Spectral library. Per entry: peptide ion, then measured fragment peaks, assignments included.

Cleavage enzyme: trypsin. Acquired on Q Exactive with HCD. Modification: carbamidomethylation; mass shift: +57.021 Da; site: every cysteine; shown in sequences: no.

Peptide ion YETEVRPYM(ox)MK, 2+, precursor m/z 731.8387
102.055 = 42 = imm E
104.053 = 76 = imm M
119.049 = 41
129.102 = 256 = y1-H2O
130.086 = 192 = y1-NH3
136.076 = 999 = imm Y
147.113 = 288 = y1
159.076 = 55
202.086 = 60
231.098 = 81 = internal ET
265.118 = 669 = a2
278.153 = 152 = y2
293.113 = 409 = b2
361.189 = 43 = y3-CH4SO
376.150 = 44 = b3-H2O
394.161 = 48 = b3
470.741 = 45 = y7²⁺
553.786 = 106 = y9-CH4SO²⁺
585.786 = 115 = y9²⁺
621.306 = 69 = y5-CH4SO
650.306 = 59 = y10²⁺
685.304 = 76 = y5
690.834 = 51
699.839 = 398 = p-CH4SO²⁺
777.406 = 57 = y6-CH4SO
778.366 = 93 = b6
876.478 = 74 = y7-CH4SO
940.474 = 49 = y7
1005.519 = 47 = y8-CH4SO
1010.494 = 64 = a8
1028.498 = 56
1038.485 = 44 = b8
1069.513 = 42 = y8
1093.525 = 45
1106.566 = 293 = y9-CH4SO
1121.521 = 52 = b9-CH4SO
1170.561 = 165 = y9
1185.532 = 50 = b9
1235.604 = 57 = y10-CH4SO
1252.560 = 46 = b10-CH4SO
P(correct): 0.99

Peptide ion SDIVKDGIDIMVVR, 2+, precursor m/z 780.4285
120.081 = 69
129.102 = 576
136.076 = 105
147.113 = 63
175.119 = 192 = y1
185.165 = 70
197.128 = 66
199.180 = 48
201.123 = 45 = internal DI-CO
203.066 = 138 = b2
213.087 = 68
215.139 = 82
228.134 = 98
228.170 = 137 = internal VK
229.118 = 50 = internal DI
234.123 = 69
244.129 = 49 = internal KD
257.160 = 45 = y2-NH3
274.187 = 59 = y2
288.155 = 121 = a3
316.150 = 943 = b3
342.177 = 57
373.256 = 51 = y3
387.222 = 56 = a4
415.218 = 127 = b4
427.181 = 47
486.290 = 70
504.296 = 84 = y4
573.321 = 364 = y10²⁺
617.380 = 347 = y5
622.855 = 128 = y11²⁺
658.339 = 79 = b6
679.397 = 82 = y12²⁺
732.407 = 213 = y6
829.477 = 54
845.490 = 60 = y7
902.512 = 549 = y8
1017.539 = 999 = y9
1145.634 = 676 = y10
1244.702 = 198 = y11
P(correct): 0.99

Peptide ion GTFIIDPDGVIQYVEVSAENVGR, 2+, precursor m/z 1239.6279
213.087 = 48 = internal DP
232.140 = 77 = y2
233.165 = 127 = internal FI-CO
261.160 = 71 = internal FI
270.108 = 74 = internal PDG
288.134 = 724 = b3-H2O
306.145 = 392 = b3
341.182 = 103
369.177 = 153 = internal PDGV
373.223 = 61
391.234 = 195 = a4
401.218 = 54 = b4-H2O
419.229 = 337 = b4
445.251 = 122 = y4
482.261 = 68 = internal PDGVI
484.204 = 90
504.317 = 56 = a5
532.313 = 50 = b5
574.294 = 56 = y5
597.288 = 87
645.331 = 92 = y6
732.363 = 294 = y7
831.431 = 165 = y8
916.964 = 72
960.474 = 219 = y9
1059.543 = 169 = y10
1222.607 = 210 = y11
1333.645 = 69 = y12-NH3
1350.665 = 245 = y12
1463.749 = 301 = y13
1464.752 = 344 = y13+i
1619.839 = 202 = y15
1620.842 = 284 = y15+i
1735.870 = 62
1831.919 = 600 = y17
1832.922 = 999 = y17+i
1946.946 = 195 = y18
1947.949 = 366 = y18+i
2060.030 = 68 = y19
2061.033 = 155 = y19+i
P(correct): 0.99